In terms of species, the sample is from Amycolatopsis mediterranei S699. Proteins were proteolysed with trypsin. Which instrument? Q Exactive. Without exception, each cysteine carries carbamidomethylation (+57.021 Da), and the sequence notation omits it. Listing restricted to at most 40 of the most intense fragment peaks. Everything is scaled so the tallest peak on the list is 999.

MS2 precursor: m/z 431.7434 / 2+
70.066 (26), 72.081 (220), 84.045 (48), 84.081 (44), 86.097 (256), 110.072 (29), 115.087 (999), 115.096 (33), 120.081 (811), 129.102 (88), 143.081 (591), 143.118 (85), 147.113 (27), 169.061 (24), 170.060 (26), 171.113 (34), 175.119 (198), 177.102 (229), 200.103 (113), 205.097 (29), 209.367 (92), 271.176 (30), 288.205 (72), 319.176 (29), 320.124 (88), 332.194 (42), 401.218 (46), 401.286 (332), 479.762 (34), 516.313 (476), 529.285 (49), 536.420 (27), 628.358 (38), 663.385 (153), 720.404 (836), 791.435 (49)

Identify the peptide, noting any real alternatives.
AAGFDLLR
Confidence: confident, 99%

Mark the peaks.
115.09 (a2) | 720.40 (y6) | 120.08 (imm(F)) | 143.08 (b2) | 516.31 (y4) | 401.29 (y3) | 86.10 (imm(L/I)) | 177.10 (internal GF-CO) | 175.12 (y1) | 663.39 (y5) | 200.10 (b3) | 320.12 (internal GFD) | 288.21 (y2) | 791.44 (y7) | 332.19 (y5++) | 271.18 (y2-NH3) | 205.10 (internal GF)

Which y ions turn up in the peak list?
y1, y2, y3, y4, y5, y6 and y7.

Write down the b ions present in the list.
b2 and b3.

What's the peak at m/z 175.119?
That peak, m/z 175.119, is y1: the last residue (R), charge 1+.

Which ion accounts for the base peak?
m/z 115.087 represents a2, namely the first 2 residues (AA), charge 1+, minus CO.